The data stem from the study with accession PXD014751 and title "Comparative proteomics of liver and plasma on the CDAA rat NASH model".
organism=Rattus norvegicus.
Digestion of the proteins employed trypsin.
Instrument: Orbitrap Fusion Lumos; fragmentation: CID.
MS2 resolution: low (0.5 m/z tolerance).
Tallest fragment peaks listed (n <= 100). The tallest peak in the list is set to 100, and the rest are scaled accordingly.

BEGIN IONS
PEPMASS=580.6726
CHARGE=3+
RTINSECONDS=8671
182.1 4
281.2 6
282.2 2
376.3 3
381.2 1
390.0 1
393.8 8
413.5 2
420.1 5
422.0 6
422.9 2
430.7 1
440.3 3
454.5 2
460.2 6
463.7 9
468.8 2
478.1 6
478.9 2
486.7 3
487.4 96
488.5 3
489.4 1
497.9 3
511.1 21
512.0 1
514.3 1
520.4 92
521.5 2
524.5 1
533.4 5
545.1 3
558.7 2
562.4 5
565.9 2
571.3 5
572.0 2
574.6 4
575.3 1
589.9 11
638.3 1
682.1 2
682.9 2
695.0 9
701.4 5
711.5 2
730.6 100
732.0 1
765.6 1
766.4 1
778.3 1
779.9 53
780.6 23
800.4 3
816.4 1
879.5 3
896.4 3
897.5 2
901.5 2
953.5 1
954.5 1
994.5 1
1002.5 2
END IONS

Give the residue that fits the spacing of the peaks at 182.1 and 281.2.
Gap of 99.1 observed, consistent with residue mass 99.1 for valine (V).

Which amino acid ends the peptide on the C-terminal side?
Tyrosine (Y).

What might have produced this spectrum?
1. (+229.16)-DK(+229.16)HPELPLAVY (firm, 99%)

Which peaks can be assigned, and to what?
182.1 y1+ | 281.2 y2+ | 393.8 b6+++ or y7-H2O++ | 463.7 b8+++ | 468.8 b4++ | 487.4 b9+++ | 511.1 y9-H2O++ | 533.4 b5++ | 562.4 y5+ | 589.9 b6++ | 695.0 b8++ | 730.6 b9++ | 779.9 b10++